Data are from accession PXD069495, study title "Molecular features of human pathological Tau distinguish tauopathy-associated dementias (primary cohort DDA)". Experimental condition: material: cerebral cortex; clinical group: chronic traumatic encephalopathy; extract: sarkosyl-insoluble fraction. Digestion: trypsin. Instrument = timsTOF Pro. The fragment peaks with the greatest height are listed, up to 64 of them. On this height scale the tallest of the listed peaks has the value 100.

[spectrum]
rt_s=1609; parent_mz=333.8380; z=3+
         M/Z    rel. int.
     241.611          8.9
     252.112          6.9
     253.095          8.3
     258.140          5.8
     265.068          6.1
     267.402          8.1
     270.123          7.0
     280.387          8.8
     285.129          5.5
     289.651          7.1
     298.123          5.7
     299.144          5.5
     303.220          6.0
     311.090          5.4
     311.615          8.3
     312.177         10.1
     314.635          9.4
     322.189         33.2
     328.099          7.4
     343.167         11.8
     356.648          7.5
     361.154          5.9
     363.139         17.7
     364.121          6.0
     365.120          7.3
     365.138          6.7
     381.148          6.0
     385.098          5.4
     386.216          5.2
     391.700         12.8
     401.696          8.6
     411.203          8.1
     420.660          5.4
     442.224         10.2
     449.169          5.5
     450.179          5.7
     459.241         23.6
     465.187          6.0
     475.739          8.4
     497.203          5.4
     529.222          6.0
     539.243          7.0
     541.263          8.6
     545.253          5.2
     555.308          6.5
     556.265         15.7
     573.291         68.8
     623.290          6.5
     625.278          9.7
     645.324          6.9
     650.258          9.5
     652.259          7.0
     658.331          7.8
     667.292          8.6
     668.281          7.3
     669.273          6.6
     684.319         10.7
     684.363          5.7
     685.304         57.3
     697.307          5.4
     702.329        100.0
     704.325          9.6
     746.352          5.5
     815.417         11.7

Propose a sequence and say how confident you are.
PSIENHFR
Estimated probability: 99%

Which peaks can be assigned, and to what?
702.329	y5
573.291	y4
685.304	y5-NH3
322.189	y2
459.241	y3
556.265	y4-NH3
815.417	y6
684.319	y5-H2O
442.224	y3-NH3
541.263	b5
252.112	internal-NH

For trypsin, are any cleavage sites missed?
Zero.

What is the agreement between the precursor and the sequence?
Calculated m/z 333.8384 implies an error of -1.2 ppm.